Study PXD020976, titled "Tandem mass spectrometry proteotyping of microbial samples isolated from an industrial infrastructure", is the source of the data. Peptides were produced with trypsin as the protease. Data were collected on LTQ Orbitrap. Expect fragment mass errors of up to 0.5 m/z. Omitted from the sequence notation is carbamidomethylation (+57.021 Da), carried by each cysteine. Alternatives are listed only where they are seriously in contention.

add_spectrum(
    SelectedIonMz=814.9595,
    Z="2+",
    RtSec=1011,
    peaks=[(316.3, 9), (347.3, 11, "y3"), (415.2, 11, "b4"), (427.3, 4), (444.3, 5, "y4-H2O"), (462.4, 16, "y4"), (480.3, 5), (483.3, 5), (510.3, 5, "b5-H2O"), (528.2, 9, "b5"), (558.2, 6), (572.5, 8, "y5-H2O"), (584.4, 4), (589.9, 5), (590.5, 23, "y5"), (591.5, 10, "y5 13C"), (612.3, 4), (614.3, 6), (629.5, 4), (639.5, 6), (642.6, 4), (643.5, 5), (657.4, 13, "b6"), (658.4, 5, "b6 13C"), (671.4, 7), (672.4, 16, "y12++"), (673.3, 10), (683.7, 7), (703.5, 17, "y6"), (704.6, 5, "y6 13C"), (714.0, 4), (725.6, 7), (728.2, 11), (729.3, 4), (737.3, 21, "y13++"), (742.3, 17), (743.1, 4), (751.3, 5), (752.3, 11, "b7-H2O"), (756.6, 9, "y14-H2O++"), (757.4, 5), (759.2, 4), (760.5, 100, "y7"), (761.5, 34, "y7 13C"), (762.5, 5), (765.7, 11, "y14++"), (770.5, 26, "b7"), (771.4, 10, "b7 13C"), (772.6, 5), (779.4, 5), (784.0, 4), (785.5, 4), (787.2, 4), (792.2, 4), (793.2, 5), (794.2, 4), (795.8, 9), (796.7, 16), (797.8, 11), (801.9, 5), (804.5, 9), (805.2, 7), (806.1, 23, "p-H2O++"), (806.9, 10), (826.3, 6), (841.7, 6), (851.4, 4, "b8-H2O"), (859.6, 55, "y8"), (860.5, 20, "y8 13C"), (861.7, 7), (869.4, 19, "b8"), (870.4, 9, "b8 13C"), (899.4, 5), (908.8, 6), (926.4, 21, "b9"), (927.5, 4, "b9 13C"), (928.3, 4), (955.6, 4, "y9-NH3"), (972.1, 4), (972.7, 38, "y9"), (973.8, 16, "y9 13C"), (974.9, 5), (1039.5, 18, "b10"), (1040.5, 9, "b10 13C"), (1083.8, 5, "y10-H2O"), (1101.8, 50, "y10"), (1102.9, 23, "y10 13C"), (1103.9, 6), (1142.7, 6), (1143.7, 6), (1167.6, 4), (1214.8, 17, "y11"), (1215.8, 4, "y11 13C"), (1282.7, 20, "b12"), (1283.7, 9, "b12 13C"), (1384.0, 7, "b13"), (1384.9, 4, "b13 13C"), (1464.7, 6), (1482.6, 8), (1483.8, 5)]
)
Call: VGEEIEIVGIKDTVK [very strong, 99%]
Modifications: none
Calculated monoisotopic mass: 1627.9033 Da
Protein match: Elongation factor Tu (tuf_2, A0AA86M971)
Position in protein: 242-256
Observed mass: 1627.904 Da
Residues whose order the peaks leave open: V14-K15